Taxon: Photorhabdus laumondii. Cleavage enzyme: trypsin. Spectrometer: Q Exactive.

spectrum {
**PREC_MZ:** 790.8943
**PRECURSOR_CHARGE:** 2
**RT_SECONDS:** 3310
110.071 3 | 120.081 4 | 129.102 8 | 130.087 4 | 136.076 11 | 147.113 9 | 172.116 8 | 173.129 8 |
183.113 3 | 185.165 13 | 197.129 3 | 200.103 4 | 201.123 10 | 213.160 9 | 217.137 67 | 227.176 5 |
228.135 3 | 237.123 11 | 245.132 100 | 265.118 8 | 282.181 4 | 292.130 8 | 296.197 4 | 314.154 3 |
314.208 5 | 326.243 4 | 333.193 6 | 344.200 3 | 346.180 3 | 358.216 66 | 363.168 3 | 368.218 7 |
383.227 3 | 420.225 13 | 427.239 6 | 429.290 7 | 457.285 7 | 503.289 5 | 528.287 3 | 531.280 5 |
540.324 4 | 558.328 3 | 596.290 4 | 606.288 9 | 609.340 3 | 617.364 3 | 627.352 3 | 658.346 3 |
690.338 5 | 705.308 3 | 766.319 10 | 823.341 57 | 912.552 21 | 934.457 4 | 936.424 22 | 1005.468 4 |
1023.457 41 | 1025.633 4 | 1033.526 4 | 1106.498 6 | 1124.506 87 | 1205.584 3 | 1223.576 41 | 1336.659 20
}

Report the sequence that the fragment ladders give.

A precursor at m/z 790.8943 with charge 2+ means a neutral mass of 1579.774 Da.

y-ion ladder, read starting at the C-terminus, from H2O plus a proton (19.018):
y1 147.113: +128.095 = K
y2 333.193: +186.080 = W
y3 420.225: +87.032 = S
y? 606.288: +186.063 = possibly W, or A + D, or E + G
y? 766.319: +160.031 = C(+57.02)
y? 823.341: +57.022 = G
y? 936.424: +113.083 = L/I
y? 1023.457: +87.033 = S
y? 1124.506: +101.049 = T
y? 1223.576: +99.070 = V
y? 1336.659: +113.083 = L/I
Last y -> MH+ (whole peptide): 244.12 = possibly F + P, or L/I + M

Beginning at a proton (1.007), read the b ions from the N-terminus:
b2 245.132: +244.125 = possibly F + P, or L/I + M
b3 358.216: +113.084 = L/I
b4 457.285: +99.069 = V
b5 558.328: +101.043 = T

That gives [244.125]LVTSLGC[+57.0215][186.063]SWK; these steps do not settle the rest. I and L are not distinguished.

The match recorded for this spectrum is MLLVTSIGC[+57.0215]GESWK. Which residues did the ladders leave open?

The gap of 244.125 is ML, calculated 244.125.
The gap of 186.063 is GE, calculated 186.064.
Total: 1579.774 Da calculated, 1579.774 Da from the precursor.

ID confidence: 99%
Fragment ions:
y1-H2O	129.102
y1-NH3	130.087
y1	147.113
int. VT-CO	173.129
int. VT-H2O	183.113
int. LV-CO	185.165
int. VT	201.123
int. LV	213.160
a2	217.137
int. LL	227.176
b2	245.132
int. LVT-H2O	296.197
int. LVT	314.208
int. LLV	326.243
y2	333.193
b3	358.216
y3	420.225
a4	429.290
b4	457.285
b5-H2O	540.324
b5	558.328
y5	606.288
b6-H2O	627.352
y6	766.319
y7	823.341
y8	936.424
y9	1023.457
y10-H2O	1106.498
y10	1124.506
y11	1223.576
y12	1336.659